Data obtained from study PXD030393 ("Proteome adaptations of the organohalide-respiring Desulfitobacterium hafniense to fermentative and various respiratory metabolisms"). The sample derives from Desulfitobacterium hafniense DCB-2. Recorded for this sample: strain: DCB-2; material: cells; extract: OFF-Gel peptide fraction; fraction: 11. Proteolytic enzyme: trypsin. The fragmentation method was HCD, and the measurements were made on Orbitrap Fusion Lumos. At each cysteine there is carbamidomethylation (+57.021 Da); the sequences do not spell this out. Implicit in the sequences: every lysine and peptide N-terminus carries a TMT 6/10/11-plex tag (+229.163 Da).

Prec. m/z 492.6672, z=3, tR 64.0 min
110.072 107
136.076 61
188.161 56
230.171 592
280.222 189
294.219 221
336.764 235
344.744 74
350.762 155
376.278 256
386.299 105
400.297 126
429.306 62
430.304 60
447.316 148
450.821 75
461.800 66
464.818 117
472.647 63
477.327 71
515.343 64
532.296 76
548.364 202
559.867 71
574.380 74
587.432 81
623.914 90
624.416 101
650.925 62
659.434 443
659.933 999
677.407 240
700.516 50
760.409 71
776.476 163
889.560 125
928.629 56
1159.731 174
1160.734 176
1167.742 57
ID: KIVETAK
P(correct): 99%
Mods: only the fixed ones
Formula: C59[13C]12H125N12[15N]3O17
Intensity explained: 43%
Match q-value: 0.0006
From protein: Small ribosomal subunit protein uS10 (rpsJ, B8G1W5)
Taxon: Desulfitobacterium hafniense
Termini: one end was not made by the enzyme
Residues the ladder does not order: none
Peak labels:
- cleaved tag, 230.171
- y1, 376.278
- y4, 677.407
- b1++, 294.219
- y3, 548.364
- y5, 776.476
- b2++, 350.762
- y2, 447.316
- b3++, 400.297
- y6, 889.560
- b4++, 464.818
- b1, 587.432
- b5++, 515.343
- y2-H2O, 429.306
- b4, 928.629
- b2, 700.516